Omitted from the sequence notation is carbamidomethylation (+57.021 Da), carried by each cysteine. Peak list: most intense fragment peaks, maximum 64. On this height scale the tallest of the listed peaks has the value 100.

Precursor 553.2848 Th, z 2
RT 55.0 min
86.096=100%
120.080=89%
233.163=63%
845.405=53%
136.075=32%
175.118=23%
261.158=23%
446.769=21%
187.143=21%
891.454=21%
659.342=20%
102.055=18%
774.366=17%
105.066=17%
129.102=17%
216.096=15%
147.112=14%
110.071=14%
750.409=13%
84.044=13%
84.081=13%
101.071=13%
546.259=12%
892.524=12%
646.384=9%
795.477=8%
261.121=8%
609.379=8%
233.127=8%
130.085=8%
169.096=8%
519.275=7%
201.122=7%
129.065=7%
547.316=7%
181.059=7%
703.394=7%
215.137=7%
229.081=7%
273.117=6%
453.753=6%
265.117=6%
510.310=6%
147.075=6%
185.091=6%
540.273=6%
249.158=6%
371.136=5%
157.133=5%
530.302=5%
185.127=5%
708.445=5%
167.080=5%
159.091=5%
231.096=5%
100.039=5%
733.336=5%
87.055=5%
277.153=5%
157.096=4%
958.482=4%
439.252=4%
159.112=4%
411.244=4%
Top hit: FLADINQER (confidence 0.99)
Mods: none; Elemental formula: C48H76N14O16; Theoretical neutral mass: 1104.5564 Da; Explained intensity: 52%; Cleavages seen: 6 of 8; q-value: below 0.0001; Measured neutral mass: 1104.555 Da; Residues whose order the peaks leave open: N6-E8
What each peak is: {"immonium E-H2O": 84.044, "immonium L/I": 86.096, "immonium N": 87.055, "immonium Q": 101.071, "immonium E": 102.055, "immonium F": 120.080, "LA-CO internal": 157.133, "y1": 175.118, "LA internal": 185.127, "a2": 233.163, "b2": 261.158, "y4-NH3++": 265.117, "y4": 546.259, "y5": 659.342, "y6": 774.366, "y7": 845.405, "y8": 958.482}
Likely interfering peptide: SQGMALSLGDK, charge 2, m/z 553.78; its peaks: y1 147.112, b2 216.096, b3 273.117, y5 519.275, y7 703.394, y9 891.454

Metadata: The analysed material came from Sparus aurata. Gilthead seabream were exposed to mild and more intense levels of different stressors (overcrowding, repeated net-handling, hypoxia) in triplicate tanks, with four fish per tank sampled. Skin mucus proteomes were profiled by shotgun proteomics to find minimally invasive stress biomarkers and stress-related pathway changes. Experimental condition: material: skin mucus; treatment: hypoxia. The protease used was trypsin. The data come from Q Exactive.